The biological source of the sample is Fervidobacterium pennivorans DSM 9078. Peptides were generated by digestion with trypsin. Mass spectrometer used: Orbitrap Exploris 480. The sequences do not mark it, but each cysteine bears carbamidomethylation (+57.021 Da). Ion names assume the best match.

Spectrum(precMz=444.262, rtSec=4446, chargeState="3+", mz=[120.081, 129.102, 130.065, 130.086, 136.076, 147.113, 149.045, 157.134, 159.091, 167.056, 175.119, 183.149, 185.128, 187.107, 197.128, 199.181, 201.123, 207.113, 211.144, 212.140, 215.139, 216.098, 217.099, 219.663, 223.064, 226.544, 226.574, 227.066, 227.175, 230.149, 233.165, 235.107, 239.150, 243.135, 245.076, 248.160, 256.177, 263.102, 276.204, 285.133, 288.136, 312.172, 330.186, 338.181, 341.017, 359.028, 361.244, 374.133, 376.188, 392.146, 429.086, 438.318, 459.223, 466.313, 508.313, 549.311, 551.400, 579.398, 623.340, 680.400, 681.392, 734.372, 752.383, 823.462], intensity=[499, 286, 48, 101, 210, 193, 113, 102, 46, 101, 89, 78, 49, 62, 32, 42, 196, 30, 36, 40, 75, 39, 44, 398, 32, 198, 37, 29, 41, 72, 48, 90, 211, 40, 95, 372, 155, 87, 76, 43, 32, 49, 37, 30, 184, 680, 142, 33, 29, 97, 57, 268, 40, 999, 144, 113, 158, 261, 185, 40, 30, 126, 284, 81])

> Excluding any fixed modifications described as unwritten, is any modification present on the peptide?
Negative.

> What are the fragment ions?
y1 +K at 147.113, y2 +T at 248.160, y3 +L at 361.244, y4 +F at 508.313, y5 +D at 623.340, y5 2+ at 312.172, y6 +E at 752.383, b2 +VR at 256.177, b4 +PL at 466.313, b5 +I at 579.398, b7 +ED at 823.462, y1-H2O at 129.102, y1-NH3 at 130.086, y2-H2O at 230.149, y6-H2O at 734.372, b2-NH3 at 239.150, b2-NH3 2+ at 120.081, a4 at 438.318, a5 at 551.400, internal-PL-CO at 183.149, internal-LT-H2O at 197.128, internal-LI-CO at 199.181, internal-PL at 211.144, internal-LT at 215.139, internal-ED-H2O at 227.066, internal-LI at 227.175, internal-DF-CO at 235.107, internal-IE at 243.135, internal-ED at 245.076, internal-DF at 263.102, internal-EDF-H2O at 374.133, internal-DFL at 376.188, internal-EDF at 392.146

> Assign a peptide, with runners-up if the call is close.
VRPLIEDFLTK (prob. 99%)

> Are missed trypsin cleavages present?
There are none.

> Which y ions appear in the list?
y1, y2, y3, y4, y5 and y6.

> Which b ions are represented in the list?
b2, b4, b5 and b7.